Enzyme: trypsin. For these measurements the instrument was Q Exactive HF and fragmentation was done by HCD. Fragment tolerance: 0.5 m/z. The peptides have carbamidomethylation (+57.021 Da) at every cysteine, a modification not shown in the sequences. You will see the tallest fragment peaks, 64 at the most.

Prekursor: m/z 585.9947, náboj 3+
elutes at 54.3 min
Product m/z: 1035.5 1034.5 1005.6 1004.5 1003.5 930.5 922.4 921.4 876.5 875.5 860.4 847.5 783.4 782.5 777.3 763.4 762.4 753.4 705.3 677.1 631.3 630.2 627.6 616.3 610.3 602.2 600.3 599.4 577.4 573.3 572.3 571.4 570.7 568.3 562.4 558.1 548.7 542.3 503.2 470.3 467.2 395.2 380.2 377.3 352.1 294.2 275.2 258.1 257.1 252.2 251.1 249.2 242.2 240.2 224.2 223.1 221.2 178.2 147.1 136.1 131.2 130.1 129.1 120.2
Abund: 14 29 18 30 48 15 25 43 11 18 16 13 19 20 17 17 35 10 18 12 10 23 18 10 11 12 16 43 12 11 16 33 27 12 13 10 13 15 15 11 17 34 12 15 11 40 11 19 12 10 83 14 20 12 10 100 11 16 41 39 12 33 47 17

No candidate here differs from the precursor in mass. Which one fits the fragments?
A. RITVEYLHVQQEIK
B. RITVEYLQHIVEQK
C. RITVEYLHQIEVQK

B = RITVEYLQHIVEQK. For the b and y ions, the match counts are 7 for A, 16 for B and 12 for C.

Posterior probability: 99%
Annotation: b8+ 1003.5 | a1+ or y1-H2O+ 129.1 | b5+ 599.4 | y1+ 147.1 | Imm-Y 136.1 | b6+ 762.4 | b8+ isotope 1004.5 | a2+ 242.2 | y2-NH3+ 258.1 | b10++ 627.6 | b7+ 875.5 | b6+ isotope 763.4 | b5+ isotope 600.3 | y6++ 377.3 | y4+ 503.2 | b11++ 677.1 | y2-H2O+ 257.1 | b7+ isotope 876.5 | b4+ 470.3 | y2+ 275.2 | y6+ 753.4 | y5+ 616.3